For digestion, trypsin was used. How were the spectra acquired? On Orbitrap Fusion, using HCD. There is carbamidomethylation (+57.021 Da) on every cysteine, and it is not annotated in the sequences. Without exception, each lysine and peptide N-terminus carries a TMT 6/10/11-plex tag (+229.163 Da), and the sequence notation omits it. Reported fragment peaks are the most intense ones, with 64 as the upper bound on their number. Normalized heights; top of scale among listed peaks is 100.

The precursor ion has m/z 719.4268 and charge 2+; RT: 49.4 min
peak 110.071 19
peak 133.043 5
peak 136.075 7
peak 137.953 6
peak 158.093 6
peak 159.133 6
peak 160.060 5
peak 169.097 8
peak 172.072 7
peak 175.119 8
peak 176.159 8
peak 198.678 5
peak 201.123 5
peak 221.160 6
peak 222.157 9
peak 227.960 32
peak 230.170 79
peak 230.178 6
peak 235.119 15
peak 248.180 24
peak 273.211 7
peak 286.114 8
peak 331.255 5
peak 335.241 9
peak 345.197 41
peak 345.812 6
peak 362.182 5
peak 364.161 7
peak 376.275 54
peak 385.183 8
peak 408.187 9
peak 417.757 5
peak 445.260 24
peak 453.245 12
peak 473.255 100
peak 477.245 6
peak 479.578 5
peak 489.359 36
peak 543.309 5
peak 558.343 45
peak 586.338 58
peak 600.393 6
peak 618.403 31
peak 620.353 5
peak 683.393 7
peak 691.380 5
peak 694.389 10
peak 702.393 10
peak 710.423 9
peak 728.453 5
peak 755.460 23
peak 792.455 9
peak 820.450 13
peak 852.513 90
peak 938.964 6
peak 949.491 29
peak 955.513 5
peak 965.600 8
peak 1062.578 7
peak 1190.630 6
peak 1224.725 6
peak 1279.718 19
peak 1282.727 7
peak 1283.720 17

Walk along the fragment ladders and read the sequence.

Precursor record: m/z 719.4268 | charge 2+ | neutral mass 1436.839 Da.

Here is the y series, read from the C-terminus and starting from water plus a proton (19.018):
y1 376.275: +357.257 = K(+229.16)
y2 489.359: +113.084 = L/I
y3 618.403: +129.044 = E
y4 755.460: +137.057 = H
y5 852.513: +97.053 = P
y6 965.600: +113.087 = L/I
Subtracting the last y ion from MH+: 472.25 = perhaps D + Q, or E + N, or G + W, after taking off the terminal +229.16 (order unknown)

b series, N-terminal residue first, counted from a proton (1.007):
b1 345.197: +344.190 = D with the terminal +229.16
b2 473.255: +128.058 = Q
b3 586.338: +113.083 = L/I
b4 683.393: +97.055 = P
b5 820.450: +137.057 = H
b6 949.491: +129.041 = E
b7 1062.578: +113.087 = L/I
Subtracting water and the last b ion from MH+: 357.26 = K(+229.16)

So the match is DQLPHELK, and its mass works out to 1436.839 Da. These steps cannot tell L from I.

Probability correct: 0.99
Peaks accounted for: 110.071 Imm-H, 230.170 whole tag, 235.119 int PH, 345.197 b1, 364.161 int PHE, 376.275 y1, 417.757 y5-H2O++, 445.260 a2, 473.255 b2, 477.245 int LPHE, 489.359 y2, 558.343 a3, 586.338 b3, 600.393 y3-H2O, 618.403 y3, 683.393 b4, 710.423 precursor-H2O++, 755.460 y4, 792.455 a5, 820.450 b5, 852.513 y5, 949.491 b6, 965.600 y6, 1062.578 b7